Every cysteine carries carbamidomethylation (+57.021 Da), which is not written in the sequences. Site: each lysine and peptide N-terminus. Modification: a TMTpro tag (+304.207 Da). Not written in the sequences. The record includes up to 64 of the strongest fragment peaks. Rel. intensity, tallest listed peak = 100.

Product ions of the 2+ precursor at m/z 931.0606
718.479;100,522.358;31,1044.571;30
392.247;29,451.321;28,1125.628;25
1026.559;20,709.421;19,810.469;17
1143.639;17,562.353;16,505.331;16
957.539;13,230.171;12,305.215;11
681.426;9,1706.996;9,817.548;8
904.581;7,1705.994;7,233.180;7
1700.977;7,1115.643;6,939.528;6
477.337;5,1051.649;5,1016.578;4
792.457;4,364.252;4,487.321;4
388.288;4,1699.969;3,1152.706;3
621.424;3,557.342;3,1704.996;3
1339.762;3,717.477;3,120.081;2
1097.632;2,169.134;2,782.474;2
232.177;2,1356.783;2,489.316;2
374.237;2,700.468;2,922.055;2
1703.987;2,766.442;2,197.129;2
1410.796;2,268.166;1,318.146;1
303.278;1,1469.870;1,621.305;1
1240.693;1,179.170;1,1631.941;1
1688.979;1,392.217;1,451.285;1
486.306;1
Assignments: 451.32 = y1 +K, 522.36 = y2 +A, 621.42 = y3 +V, 718.48 = y4 +P, 817.55 = y5 +V, 904.58 = y6 +S, 1051.65 = y7 +F, 1152.71 = y8 +T, 1356.78 = y10 +GF, 1469.87 = y11 +I, 392.25 = b1 +S, 505.33 = b2 +I, 562.35 = b3 +G, 709.42 = b4 +F, 810.47 = b5 +T, 957.54 = b6 +F, 1044.57 = b7 +S, 1143.64 = b8 +V, 1240.69 = b9 +P, 1339.76 = b10 +V, 1410.80 = b11 +A, 700.47 = y4-H2O, 487.32 = b2-H2O, 792.46 = b5-H2O, 939.53 = b6-H2O, 1026.56 = b7-H2O, 1125.63 = b8-H2O, 364.25 = a1, 477.34 = a2, 681.43 = a4, 782.47 = a5, 1016.58 = a7, 1115.64 = a8, 922.06 = parent-H2O^2+, 169.13 = int(VP-CO), 197.13 = int(VP), 268.17 = int(PVA), 120.08 = imm(F), 305.22 = tag ion
Sequence: SIGFTFSVPVAK, probability 99%
Modifications: only the fixed ones
Explained intensity: 85%
Cleavages seen: 11 of 11
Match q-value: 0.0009
Source protein: Nuclear pore complex protein Nup153 (NUP153, P49790)
Neutral mass: 1860.107 Da
Stretches of unproven order: none

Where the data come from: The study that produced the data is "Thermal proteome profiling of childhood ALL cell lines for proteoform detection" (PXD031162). The sample was sourced from Homo sapiens. Experimental condition: material: cells; health: childhood B cell precursor acute lymphoblastic leukemia; extract: soluble protein after heat treatment; fraction: 56. Peptides were produced with trypsin as the protease. How were the spectra acquired? On Q Exactive HF, using HCD.